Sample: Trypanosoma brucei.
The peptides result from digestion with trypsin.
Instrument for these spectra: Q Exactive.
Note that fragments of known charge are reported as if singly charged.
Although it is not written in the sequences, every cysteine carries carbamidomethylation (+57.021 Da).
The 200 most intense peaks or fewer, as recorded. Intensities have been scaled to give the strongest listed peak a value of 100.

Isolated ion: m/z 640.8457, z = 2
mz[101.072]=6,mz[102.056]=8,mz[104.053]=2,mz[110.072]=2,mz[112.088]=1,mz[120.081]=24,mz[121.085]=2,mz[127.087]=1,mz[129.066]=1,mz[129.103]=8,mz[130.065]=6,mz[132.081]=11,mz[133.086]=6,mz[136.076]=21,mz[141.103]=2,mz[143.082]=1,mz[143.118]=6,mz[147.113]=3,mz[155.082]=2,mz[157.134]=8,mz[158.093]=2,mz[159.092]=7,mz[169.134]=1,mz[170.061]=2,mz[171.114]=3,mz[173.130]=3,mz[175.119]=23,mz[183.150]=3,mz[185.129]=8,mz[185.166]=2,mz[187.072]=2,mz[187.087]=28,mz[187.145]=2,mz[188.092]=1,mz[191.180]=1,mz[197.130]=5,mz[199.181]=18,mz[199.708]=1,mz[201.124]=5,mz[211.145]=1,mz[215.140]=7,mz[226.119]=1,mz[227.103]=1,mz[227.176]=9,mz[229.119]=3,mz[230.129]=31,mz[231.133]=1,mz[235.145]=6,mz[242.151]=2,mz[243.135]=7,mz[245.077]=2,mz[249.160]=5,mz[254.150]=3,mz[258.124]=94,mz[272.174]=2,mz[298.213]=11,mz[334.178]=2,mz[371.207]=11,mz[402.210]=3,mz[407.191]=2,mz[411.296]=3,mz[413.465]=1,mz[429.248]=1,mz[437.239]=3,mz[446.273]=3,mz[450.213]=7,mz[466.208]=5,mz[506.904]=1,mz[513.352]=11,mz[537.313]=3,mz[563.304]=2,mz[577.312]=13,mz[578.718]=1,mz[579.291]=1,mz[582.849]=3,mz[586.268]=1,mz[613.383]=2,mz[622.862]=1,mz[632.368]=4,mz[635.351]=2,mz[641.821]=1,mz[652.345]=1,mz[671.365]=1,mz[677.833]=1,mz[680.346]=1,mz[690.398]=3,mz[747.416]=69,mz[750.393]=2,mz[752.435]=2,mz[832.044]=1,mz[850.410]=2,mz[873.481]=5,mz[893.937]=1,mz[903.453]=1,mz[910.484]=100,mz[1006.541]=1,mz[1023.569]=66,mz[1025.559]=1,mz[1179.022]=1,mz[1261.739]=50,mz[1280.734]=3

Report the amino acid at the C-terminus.
R, that is, arginine.

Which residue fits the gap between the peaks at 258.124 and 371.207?
Delta = 113.083; match: leucine or isoleucine (L/I) (residue mass 113.084).

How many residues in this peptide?
Its length is 11 residues.

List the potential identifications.
AWLYGLMTGLR, probability 0.99

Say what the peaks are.
910.484 = y8 | 258.124 = b2 | 747.416 = y7 | 1023.569 = y9 | 230.129 = a2 | 175.119 = y1 | 136.076 = immonium Y | 577.312 = y5 | 371.207 = b3 | 159.092 = immonium W | 143.118 = internal GL-CO | 171.114 = internal GL | 446.273 = y4 | 690.398 = y6 | 334.178 = internal LYG | 158.093 = y1-NH3 | 104.053 = immonium M | 231.133 = a2 iso1 | 1006.541 = y9-NH3 | 429.248 = y4-NH3 | 112.088 = immonium R-NH3

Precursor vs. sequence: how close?
The error is +1.7 ppm, given a calculated m/z of 640.8446.

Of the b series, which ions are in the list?
b2 and b3.

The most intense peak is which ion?
m/z 910.484, ion y8, the last 8 residues (YGLMTGLR), charge 1+.